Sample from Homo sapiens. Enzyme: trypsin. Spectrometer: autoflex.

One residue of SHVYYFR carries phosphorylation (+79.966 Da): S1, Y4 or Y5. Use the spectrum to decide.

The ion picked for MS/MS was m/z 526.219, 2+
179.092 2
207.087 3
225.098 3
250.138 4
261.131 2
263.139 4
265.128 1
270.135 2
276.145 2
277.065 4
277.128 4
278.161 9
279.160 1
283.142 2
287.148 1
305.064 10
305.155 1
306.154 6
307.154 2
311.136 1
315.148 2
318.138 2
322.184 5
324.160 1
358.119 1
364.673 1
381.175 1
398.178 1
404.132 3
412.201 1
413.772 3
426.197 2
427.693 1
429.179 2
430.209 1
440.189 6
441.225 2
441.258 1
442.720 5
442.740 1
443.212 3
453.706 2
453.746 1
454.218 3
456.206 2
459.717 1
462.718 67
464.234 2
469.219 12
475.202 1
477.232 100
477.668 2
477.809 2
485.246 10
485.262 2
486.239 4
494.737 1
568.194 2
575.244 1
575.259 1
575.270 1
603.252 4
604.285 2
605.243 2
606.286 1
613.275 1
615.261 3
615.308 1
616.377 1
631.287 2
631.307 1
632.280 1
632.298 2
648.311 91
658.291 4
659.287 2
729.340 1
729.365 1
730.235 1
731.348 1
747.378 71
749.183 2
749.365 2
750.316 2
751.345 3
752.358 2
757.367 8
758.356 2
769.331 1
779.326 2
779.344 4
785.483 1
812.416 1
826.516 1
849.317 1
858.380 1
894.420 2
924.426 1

Localization to S1 is in line with b2 at 305.064, y4 at 648.311 and y5 at 747.378; localization to Y4 is not. Placement on S1 fits b2 at 305.064, y4 at 648.311 and y5 at 747.378; placement on Y5 does not. The modification is assigned to S1: S(+79.97)HVYYFR.

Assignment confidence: 99%
Matched peaks: 322.184 is y2 +FR, 485.246 is y3 +Y, 648.311 is y4 +Y, 747.378 is y5 +V, 442.720 is y6++ +H, 305.064 is b2 +S(+79.97)H, 404.132 is b3 +V, 305.155 is y2-NH3, 631.287 is y4-NH3, 207.087 is b2-H3PO4, 306.154 is b3-H3PO4, 469.219 is b4-H3PO4, 632.280 is b5-H3PO4, 779.344 is b6-H3PO4, 277.065 is a2, 477.232 is precursor-H3PO4++, 263.139 is int. VY, 283.142 is int. YF-CO, 311.136 is int. YF, 426.197 is int. VYY